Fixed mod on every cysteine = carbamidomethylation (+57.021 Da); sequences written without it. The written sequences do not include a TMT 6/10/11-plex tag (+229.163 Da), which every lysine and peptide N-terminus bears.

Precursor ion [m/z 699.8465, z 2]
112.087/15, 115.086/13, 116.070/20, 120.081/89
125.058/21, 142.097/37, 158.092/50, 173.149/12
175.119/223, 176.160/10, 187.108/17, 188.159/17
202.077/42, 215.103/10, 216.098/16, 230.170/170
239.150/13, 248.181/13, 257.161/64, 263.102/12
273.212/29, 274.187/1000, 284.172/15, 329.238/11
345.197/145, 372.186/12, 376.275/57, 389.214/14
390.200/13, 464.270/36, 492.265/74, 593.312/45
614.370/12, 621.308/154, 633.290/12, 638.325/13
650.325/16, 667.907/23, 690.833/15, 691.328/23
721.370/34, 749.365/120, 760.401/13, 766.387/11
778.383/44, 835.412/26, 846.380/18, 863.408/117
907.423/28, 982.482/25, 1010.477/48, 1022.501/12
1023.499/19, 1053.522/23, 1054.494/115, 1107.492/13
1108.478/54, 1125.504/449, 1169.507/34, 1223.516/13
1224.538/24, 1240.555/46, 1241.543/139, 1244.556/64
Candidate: DFEQNFDVR (prob. 0.99)
Mods: only the fixed ones | Molecular formula: C59[13C]4H92N15[15N]O20 | Theoretical neutral mass: 1397.6778 Da | Mass error: +0.4 ppm | Bonds covered: 8 of 8 | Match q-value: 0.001 | Precursor neutral mass: 1397.678 Da | Residues the ladder does not order: none
Identified fragments:
112.09 immonium R-NH3
120.08 immonium F
158.09 y(1)-NH3
175.12 y(1)
187.11 int. DV-CO
215.10 int. DV
230.17 intact tag
257.16 y(2)-NH3
263.10 int. FD
274.19 y(2)
345.20 b(1)
372.19 y(3)-NH3
389.21 y(3)
464.27 a(2)
492.27 b(2)
593.31 a(3)
621.31 b(3)
650.33 y(5)
691.33 parent-NH3^2
721.37 a(4)
749.37 b(4)
778.38 y(6)
835.41 a(5)
846.38 b(5)-NH3
863.41 b(5)
907.42 y(7)
982.48 a(6)
1010.48 b(6)
1054.49 y(8)
1107.49 b(7)-H2O
1108.48 b(7)-NH3
1125.50 b(7)

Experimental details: Sample source (organism): Chryseobacterium sp. P567. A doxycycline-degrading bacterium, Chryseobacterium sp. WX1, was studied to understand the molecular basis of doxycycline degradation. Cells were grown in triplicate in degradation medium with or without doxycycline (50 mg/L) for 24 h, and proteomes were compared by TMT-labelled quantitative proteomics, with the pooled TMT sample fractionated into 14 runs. Experimental condition: strain: WX1; material: cells; time: 24 h; medium: doxycycline degradation medium. Digestion of the proteins employed trypsin. Tandem mass spectra were obtained on Orbitrap Exploris 480 by means of HCD fragmentation.